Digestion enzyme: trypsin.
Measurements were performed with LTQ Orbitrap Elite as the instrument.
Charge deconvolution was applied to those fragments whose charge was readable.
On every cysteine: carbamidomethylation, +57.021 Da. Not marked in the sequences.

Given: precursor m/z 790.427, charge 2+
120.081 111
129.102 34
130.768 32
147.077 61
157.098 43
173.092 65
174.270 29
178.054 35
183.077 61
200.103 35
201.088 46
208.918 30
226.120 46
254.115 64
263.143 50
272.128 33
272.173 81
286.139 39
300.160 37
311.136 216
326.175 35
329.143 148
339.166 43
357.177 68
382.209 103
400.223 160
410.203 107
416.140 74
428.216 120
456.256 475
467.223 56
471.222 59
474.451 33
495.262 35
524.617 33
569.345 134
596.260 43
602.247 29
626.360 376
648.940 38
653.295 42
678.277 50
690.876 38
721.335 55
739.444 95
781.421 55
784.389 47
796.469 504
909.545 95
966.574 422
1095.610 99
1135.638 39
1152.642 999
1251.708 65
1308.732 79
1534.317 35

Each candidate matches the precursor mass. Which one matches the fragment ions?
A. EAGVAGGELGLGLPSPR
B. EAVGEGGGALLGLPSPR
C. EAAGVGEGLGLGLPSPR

C, namely EAAGVGEGLGLGLPSPR. b and y ions matched in the spectrum: 13 for A, 8 for B and 17 for C.

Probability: 0.99
Peaks accounted for:
m/z 129.10: internal GV-CO
m/z 157.10: internal GV
m/z 173.09: a2
m/z 183.08: b2-H2O
m/z 200.10: internal AAG
m/z 201.09: b2
m/z 254.12: b3-H2O
m/z 272.13: b3
m/z 272.17: y2
m/z 286.14: internal VGE
m/z 311.14: b4-H2O
m/z 329.14: b4
m/z 357.18: internal GEGL
m/z 400.22: a5
m/z 410.20: b5-H2O
m/z 428.22: b5
m/z 456.26: y4
m/z 467.22: b6-H2O
m/z 569.35: y5
m/z 596.26: b7-H2O
m/z 626.36: y6
m/z 653.30: b8-H2O
m/z 739.44: y7
m/z 781.42: parent-H2O²⁺
m/z 784.39: b9
m/z 796.47: y8
m/z 909.55: y9
m/z 966.57: y10
m/z 1095.61: y11
m/z 1152.64: y12
m/z 1251.71: y13
m/z 1308.73: y14